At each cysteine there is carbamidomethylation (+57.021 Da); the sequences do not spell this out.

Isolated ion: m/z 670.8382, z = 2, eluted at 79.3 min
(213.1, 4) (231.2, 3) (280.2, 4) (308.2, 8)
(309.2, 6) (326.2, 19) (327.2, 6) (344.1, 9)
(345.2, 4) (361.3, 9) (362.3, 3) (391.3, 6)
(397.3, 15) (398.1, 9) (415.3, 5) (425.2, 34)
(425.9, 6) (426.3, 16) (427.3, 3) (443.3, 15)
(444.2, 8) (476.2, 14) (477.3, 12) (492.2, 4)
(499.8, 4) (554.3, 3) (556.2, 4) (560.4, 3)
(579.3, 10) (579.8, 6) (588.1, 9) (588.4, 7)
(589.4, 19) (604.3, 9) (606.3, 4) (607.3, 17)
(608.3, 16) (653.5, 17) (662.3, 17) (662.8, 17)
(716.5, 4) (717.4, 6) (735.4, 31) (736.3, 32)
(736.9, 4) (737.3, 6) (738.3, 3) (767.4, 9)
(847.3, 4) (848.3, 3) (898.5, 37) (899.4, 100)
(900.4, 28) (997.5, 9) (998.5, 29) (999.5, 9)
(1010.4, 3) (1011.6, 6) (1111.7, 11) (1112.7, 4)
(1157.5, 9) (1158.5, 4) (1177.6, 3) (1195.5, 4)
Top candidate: ETIVYQMDTLK (99%)
Mods: none
Molecular formula: C59H97N13O20S
Calculated monoisotopic mass: 1339.6694 Da
Mass error: -5.6 ppm
Matched intensity: 36%
Order not fixed by the main ion series: E1-T2, T9-K11
Ion assignments: 213.1 (b2-H2O), 231.2 (b2), 326.2 (b3-H2O), 344.1 (b3), 361.3 (y3), 362.3 (y3 M+1), 415.3 (a4), 425.2 (b4-H2O), 443.3 (b4), 476.2 (y4), 588.4 (b5-H2O), 589.4 (y5-H2O), 606.3 (b5), 607.3 (y5), 662.8 (p-NH3^2+), 716.5 (b6-H2O), 735.4 (y6), 847.3 (b7-H2O), 898.5 (y7), 997.5 (y8), 1177.6 (b10-NH3)

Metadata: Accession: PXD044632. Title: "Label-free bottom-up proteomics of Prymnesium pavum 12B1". The sample derives from Prymnesium parvum. Sample conditions: strain: 12B1; material: lyophilized cell pellet; extract: tryptic peptides (urea/SDS lysate). The peptides come from proteins digested with trypsin. For these measurements the instrument was Orbitrap Fusion and fragmentation was done by CID. Fragment tolerance: 0.5 m/z.